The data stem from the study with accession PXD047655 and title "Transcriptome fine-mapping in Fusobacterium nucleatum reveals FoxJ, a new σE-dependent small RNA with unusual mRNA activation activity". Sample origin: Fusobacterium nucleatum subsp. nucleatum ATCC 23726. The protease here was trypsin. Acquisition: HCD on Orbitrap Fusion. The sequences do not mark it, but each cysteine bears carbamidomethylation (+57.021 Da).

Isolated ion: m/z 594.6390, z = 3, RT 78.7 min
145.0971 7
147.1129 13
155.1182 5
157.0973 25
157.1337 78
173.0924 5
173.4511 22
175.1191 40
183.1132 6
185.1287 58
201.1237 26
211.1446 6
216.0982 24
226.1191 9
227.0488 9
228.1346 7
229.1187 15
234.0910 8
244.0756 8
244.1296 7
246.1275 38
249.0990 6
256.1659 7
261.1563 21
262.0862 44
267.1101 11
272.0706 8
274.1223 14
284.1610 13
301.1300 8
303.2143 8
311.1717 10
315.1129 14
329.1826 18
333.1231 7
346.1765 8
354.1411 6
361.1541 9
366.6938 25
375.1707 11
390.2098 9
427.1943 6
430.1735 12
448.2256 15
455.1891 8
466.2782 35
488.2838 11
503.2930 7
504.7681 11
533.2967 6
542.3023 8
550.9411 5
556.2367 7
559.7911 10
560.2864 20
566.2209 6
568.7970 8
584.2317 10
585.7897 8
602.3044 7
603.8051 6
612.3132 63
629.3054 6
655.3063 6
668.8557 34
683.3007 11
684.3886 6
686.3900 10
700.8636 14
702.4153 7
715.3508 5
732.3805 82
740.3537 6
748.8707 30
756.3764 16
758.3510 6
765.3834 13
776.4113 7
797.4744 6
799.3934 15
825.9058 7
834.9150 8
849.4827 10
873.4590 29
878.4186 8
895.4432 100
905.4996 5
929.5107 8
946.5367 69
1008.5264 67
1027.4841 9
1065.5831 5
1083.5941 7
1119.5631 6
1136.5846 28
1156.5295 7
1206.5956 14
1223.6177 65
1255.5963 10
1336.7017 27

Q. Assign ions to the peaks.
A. y1 +R (175.1191), y2 +K (303.2143), y3 +Y (466.2782), y5 +HE (732.3805), y5(2+) (366.6938), y6 +Y (895.4432), y6(2+) (448.2256), y7 +L (1008.5264), y7(2+) (504.7681), y8 +Q (1136.5846), y8(2+) (568.7970), y9 +S (1223.6177), y9(2+) (612.3132), y10 +L (1336.7017), y10(2+) (668.8557), y11(2+) +C (748.8707), y12(2+) +T (799.3934), y13(2+) +A (834.9150), b2 +LA (185.1287), b12(2+) (740.3537), y5-NH3 (715.3508), y6-NH3 (878.4186), y8-NH3 (1119.5631), y8-H2O(2+) (559.7911), y8-NH3(2+) (560.2864), y9-NH3 (1206.5956), y9-NH3(2+) (603.8051), y13-H2O(2+) (825.9058), b7-H2O (756.3764), b10-NH3(2+) (585.7897), a2 (157.1337), internal AT-CO (145.0971), internal AT (173.0924), internal LS-H2O (183.1132), internal LS (201.1237), internal SQ (216.0982), internal TC-CO (234.0910), internal TC-H2O (244.0756), internal CL-CO (246.1275), internal HE-H2O (249.0990), internal TC (262.0862), internal HE (267.1101), internal CL (274.1223), internal YH (301.1300), internal LSQ-H2O (311.1717), internal ATC-H2O (315.1129), internal LSQ (329.1826), internal ATC (333.1231), internal CLS (361.1541), internal TCL (375.1707), internal YHE (430.1735)

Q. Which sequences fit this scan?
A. LATCLSQLYHEYKR
Chance of being right: 0.99